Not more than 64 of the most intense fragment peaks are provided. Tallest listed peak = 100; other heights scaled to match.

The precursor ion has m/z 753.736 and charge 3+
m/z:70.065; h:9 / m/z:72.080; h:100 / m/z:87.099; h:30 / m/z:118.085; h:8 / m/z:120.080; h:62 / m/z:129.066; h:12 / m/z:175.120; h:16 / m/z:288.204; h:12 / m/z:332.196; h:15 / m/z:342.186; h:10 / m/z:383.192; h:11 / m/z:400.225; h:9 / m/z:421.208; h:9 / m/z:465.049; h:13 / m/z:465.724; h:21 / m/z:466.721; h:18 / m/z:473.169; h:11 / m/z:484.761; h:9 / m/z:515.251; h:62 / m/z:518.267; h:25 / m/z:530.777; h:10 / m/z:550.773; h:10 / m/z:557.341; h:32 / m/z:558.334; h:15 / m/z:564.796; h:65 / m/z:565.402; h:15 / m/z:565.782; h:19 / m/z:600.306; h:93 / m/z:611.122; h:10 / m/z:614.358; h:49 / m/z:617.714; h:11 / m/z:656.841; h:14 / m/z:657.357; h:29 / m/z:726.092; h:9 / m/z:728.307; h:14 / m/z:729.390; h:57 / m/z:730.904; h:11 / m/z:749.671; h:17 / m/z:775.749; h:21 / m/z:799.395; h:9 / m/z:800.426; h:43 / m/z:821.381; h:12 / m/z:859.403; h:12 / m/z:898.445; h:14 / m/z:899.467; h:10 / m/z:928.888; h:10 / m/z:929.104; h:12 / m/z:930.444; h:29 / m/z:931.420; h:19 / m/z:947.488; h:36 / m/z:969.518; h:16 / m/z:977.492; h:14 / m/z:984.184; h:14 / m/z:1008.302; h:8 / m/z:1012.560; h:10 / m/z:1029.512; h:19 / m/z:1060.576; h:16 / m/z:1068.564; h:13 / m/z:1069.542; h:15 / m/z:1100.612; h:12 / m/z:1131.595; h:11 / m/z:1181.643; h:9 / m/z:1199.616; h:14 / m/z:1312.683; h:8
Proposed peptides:
- MPDVAMTLAVVALFADGPTAIR [99%]
Molecular formula: C101H167N25O29S2
Explained intensity: 41%
Bond coverage: 11 of 21
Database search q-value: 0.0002
Neutral mass: 2258.186 Da
Order taken from the database: M1-L8, V11-A12, P18-A20
Peak identities: 175.12: y1 | 288.20: y2 | 557.34: y5 | 614.36: y6 | 729.39: y7 | 800.43: y8 | 947.49: y9 | 1060.58: y10 | 859.40: b8 | 930.44: b9 | 1029.51: b10 | 1199.62: b12 | 1312.68: b13 | 728.31: b7-18 | 332.20: int(ALF) | 383.19: int(PDVA) | 70.07: P immonium | 72.08: V immonium | 120.08: F immonium

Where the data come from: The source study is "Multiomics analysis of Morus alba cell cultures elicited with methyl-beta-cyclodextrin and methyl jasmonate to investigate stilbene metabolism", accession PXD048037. Material from Morus alba was analysed. Digestion enzyme: trypsin. The peptide ions were fragmented by CID; the mass spectrometer was 6550 iFunnel Q-TOF LC/MS.